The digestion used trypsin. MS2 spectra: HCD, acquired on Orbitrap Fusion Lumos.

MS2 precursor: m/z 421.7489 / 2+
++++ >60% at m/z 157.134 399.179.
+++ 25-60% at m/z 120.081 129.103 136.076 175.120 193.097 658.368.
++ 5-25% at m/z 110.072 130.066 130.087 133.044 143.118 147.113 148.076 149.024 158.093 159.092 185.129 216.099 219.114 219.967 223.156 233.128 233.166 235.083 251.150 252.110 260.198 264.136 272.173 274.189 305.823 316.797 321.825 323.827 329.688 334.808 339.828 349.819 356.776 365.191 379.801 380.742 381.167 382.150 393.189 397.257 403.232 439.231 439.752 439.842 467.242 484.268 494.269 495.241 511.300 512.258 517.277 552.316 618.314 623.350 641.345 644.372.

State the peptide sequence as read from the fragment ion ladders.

From precursor m/z 421.7489 and charge 2+, the neutral mass comes to 841.483 Da.

The y series is read from the C-terminus and starts from water plus a proton (19.018):
y1 147.113: +128.095 = K
y2 260.198: +113.085 = L/I
y3 397.257: +137.059 = H
y4 511.300: +114.043 = N
y5 658.368: +147.068 = F
Gap from the last y ion to MH+: 184.12 = perhaps A + L/I (order unknown)

Combined: [gap 184.12]FNHLK. These steps give only the mass of each gap. Each L may be isoleucine.

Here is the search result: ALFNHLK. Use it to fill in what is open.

184.12: AL, 184.121 by calculation
Its calculated mass is 841.481 Da, and the precursor gives 841.483.

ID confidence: 0.99
Peak labels: 110.072 = imm(H) | 120.081 = imm(F) | 129.103 = y1-H2O | 130.087 = y1-NH3 | 147.113 = y1 | 157.134 = a2 | 185.129 = b2 | 260.198 = y2 | 329.688 = y5(2+) | 365.191 = internal NHL | 397.257 = y3 | 399.179 = internal FNH | 494.269 = y4-NH3 | 511.300 = y4 | 641.345 = y5-NH3 | 658.368 = y5